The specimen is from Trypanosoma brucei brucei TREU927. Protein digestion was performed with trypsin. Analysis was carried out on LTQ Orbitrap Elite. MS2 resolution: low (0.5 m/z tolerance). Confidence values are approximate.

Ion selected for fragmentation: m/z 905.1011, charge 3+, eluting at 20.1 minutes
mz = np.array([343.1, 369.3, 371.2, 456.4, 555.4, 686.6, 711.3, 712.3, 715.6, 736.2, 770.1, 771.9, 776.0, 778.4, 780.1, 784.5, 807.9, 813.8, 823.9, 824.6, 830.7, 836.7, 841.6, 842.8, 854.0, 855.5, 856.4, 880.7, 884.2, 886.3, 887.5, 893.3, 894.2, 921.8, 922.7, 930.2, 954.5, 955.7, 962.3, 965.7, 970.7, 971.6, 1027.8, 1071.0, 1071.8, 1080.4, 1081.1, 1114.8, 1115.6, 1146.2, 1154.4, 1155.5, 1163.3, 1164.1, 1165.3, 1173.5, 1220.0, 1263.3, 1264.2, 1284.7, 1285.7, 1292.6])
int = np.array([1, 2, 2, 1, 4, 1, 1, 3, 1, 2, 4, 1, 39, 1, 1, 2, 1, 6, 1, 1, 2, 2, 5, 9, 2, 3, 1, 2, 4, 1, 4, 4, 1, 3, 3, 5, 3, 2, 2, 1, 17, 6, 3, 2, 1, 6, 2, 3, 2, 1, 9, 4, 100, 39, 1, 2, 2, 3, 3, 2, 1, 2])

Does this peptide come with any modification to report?
Yes. Present: carbamidomethylation on C15.

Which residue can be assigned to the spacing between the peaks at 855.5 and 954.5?
The gap equals 99.0 and corresponds to valine (V), which has a residue mass of 99.1.

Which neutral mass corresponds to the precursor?
From (m/z − 1.00728) × 3 we get 2712.281 Da.

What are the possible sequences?
- STSLPSSNPHFHHGC(cam)IVANDVSPPR - 99%

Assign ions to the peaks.
- 776.0: y(21)^3+
- 842.8: y(23)^3+
- 855.5: y(8)
- 856.4: y(8) iso1
- 880.7: b(16)^2+
- 930.2: b(17)^2+
- 954.5: y(9)
- 955.7: y(9) iso1
- 970.7: y(17)^2+
- 1027.8: y(18)^2+
- 1114.8: y(20)^2+
- 1154.4: y(21)-H2O^2+ or y(21)-NH3^2+
- 1163.3: y(21)^2+
- 1263.3: y(23)^2+

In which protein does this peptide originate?
SAM-dependent MTase RsmB/NOP-type domain-containing protein (Tb05.3C6.540, Q582C3), residues 337 to 361.

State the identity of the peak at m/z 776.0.
The peak at m/z 776.0 is assigned to y(21)^3+, which represents the last 21 residues (PSSNPHFHHGCIVANDVSPPR), charge 3+.

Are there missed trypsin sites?
Missed cleavages: none.